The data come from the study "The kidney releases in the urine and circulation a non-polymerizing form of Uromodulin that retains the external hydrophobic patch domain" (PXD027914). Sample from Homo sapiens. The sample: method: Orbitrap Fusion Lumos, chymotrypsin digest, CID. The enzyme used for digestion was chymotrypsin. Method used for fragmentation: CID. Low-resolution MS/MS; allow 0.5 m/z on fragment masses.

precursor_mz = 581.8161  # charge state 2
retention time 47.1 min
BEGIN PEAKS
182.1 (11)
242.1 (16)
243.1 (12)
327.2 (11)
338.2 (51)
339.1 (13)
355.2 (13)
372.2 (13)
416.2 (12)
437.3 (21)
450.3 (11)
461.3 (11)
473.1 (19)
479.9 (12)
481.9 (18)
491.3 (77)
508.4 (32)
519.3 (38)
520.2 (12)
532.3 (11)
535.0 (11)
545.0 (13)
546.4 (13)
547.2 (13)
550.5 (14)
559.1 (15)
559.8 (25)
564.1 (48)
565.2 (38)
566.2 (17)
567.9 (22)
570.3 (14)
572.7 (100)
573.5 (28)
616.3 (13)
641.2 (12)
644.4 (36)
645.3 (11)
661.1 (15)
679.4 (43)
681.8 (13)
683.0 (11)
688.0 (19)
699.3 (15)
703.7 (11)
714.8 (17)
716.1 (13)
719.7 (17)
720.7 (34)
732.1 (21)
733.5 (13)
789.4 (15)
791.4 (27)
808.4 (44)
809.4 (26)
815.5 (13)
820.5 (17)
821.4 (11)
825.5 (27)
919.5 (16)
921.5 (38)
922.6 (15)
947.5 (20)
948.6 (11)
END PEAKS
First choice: AGILENGAVRY
Conf.: 99%
Intensity explained: 36%
Bonds covered: 8 of 10
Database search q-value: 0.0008
Source protein: Beta-2-glycoprotein 1 (APOH, P02749)
Location: 87-97
Species: Homo sapiens
Residues whose order the peaks leave open: G2-I3, N6-G7
Annotated peaks: 182.1 y1, 242.1 b3, 327.2 a4, 338.2 y2, 355.2 b4, 437.3 y3, 461.3 y8^2+, 508.4 y4, 546.4 y10^2+, 572.7 parent-18^2+, 679.4 y6, 791.4 y7-17, 808.4 y7, 809.4 y7 M+1, 825.5 b9, 921.5 y8, 922.6 y8 M+1